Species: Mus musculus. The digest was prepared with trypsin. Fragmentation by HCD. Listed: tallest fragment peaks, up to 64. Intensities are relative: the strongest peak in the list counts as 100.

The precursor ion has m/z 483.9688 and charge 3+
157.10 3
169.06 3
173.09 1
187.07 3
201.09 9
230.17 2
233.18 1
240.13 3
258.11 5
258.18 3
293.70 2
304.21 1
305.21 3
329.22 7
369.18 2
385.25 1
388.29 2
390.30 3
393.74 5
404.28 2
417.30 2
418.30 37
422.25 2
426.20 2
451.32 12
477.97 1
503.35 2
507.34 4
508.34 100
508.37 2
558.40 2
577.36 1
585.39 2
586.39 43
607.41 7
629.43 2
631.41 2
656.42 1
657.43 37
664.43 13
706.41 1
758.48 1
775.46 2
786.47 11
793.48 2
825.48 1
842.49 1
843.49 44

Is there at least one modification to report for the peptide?
Yes (a TMTpro tag on the N-terminus and a TMTpro tag on K9).

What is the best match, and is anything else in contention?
{"[+304.2071]-LPAAEGVGK[+304.2071]": 0.99}

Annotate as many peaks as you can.
157.10 internal GV
169.06 internal EG-H2O
173.09 internal AE-CO
187.07 internal EG
201.09 internal AE
240.13 internal PAA
258.11 internal AEG
304.21 y3++
305.21 cleaved tag
369.18 internal PAAE
390.30 a1
418.30 b1
426.20 internal PAAEG
451.32 y1
477.97 parent-H2O+++
508.34 y2
558.40 a3
586.39 b3
607.41 y3
629.43 a4
657.43 b4
664.43 y4
758.48 a5
775.46 y5-H2O
786.47 b5
793.48 y5
825.48 b6-H2O
843.49 b6

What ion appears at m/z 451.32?
The ion y1 accounts for m/z 451.32: the last residue (K), charge 1+.

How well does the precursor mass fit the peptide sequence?
theoretical_mz=483.9689; error=-0.2 ppm.

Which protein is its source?
WD repeat-containing protein 7 (Wdr7, Q920I9), residues 869 to 877.